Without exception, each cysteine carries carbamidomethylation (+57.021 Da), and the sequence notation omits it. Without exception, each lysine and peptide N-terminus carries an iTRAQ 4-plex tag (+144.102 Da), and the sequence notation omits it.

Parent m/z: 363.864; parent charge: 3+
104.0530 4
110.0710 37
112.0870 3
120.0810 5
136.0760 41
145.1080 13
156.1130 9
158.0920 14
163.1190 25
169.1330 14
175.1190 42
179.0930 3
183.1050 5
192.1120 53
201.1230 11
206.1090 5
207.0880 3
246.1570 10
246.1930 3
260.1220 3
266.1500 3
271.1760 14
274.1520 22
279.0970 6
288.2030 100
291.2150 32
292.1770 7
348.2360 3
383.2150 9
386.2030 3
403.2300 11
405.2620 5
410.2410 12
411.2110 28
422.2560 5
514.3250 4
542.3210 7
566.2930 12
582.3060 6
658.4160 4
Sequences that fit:
#1 EHIYDLR 99%
Modifications: only the fixed ones
Molecular formula: C46[13C]3H76N13[15N]O14
Calculated mass: 1088.5736 Da
Share of listed intensity explained: 62%
Bond coverage: 6 of 6
Protein match: Clathrin interactor 1 (Clint1, Q99KN9)
Location: 111-117
Protein's organism: Mus musculus
Order not fixed by the main ion series: none
Identified fragments: y1 +R at 175.1190; y2 +L at 288.2030; y3 +D at 403.2300; y4 +Y at 566.2930; b1 +E at 274.1520; b2 +H at 411.2110; b2^2+ at 206.1090; y1-17 at 158.0920; y2-17 at 271.1760; y3-17 at 386.2030; a1 at 246.1570; a2 at 383.2150; int. YD at 279.0970; imm(H) at 110.0710; imm(R-17) at 112.0870; imm(Y) at 136.0760; whole tag at 145.1080

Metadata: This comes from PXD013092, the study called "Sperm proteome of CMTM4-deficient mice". The material is from Mus musculus. Experimental condition: material: sperm; itraq mix: Cmtm4 knockout and wild type. Cleavage enzyme: trypsin. These spectra were measured on Q Exactive.